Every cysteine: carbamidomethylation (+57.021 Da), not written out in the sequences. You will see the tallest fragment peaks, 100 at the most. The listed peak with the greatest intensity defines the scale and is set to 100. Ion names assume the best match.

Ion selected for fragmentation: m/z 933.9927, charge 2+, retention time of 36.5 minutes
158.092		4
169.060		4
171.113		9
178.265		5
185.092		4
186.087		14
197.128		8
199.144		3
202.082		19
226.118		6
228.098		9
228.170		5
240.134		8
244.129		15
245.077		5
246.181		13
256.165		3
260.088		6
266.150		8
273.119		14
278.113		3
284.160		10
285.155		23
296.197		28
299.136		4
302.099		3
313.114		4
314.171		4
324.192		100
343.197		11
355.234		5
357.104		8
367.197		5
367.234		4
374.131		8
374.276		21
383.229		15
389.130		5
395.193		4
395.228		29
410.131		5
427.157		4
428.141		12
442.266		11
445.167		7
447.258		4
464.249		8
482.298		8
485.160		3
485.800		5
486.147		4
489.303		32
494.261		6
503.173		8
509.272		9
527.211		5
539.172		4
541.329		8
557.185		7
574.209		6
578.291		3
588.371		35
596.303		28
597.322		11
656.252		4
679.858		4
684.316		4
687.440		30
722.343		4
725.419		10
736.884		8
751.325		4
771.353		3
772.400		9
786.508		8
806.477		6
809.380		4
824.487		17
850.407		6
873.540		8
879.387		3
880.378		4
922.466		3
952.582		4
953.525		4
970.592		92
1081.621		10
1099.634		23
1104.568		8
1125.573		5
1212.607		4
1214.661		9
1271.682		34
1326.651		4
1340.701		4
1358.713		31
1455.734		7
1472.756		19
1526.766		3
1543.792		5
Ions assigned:
- 158.092: int(AN-CO)
- 171.113: int(VA)
- 185.092: int(PS)
- 186.087: int(AN)
- 197.128: a2
- 199.144: int(VV)
- 202.082: int(NS)
- 228.170: y2-H2O
- 244.129: int(DK)
- 245.077: int(DE)
- 246.181: y2
- 260.088: int(SGD)
- 266.150: int(PSV-H2O)
- 273.119: int(ANS)
- 284.160: int(PSV)
- 285.155: int(VAN)
- 296.197: a3
- 302.099: int(GDE)
- 314.171: int(VVD)
- 324.192: b3
- 343.197: int(VDK)
- 367.234: a4
- 374.131: int(NSGD)
- 374.276: y3
- 383.229: int(PSVV)
- 389.130: int(SGDE)
- 395.228: b4
- 442.266: int(VVDK)
- 482.298: int(PSVVV)
- 485.800: y9 2+
- 489.303: y4
- 509.272: b5
- 578.291: b6-H2O
- 588.371: y5
- 596.303: b6
- 597.322: int(PSVVVD)
- 679.858: y13 2+
- 687.440: y6
- 736.884: y14 2+
- 751.325: b8-NH3
- 772.400: y15 2+
- 786.508: y7
- 873.540: y8
- 879.387: b9-H2O
- 952.582: y9-H2O
- 970.592: y9
- 1081.621: y10-H2O
- 1099.634: y10
- 1214.661: y11
- 1271.682: y12
- 1340.701: y13-H2O
- 1358.713: y13
- 1455.734: y14-NH3
- 1472.756: y14
- 1526.766: y15-NH3
- 1543.792: y15
Proposed peptide: (-17.03)-QIVANSGDEPSVVVDKVK
Confidence: firm
Modified residues: cyclisation to pyroglutamate on the N-terminus
Molecular formula: C81H135N21O29
Theoretical neutral mass: 1865.9735 Da
Error: -1.4 ppm
Bond coverage: 14 of 17
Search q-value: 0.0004
Order not fixed by the main ion series: Q1-V3, V17-K18

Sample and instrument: The protein sample was treated with trypsin for digestion. Acquired on Orbitrap Fusion Lumos with HCD.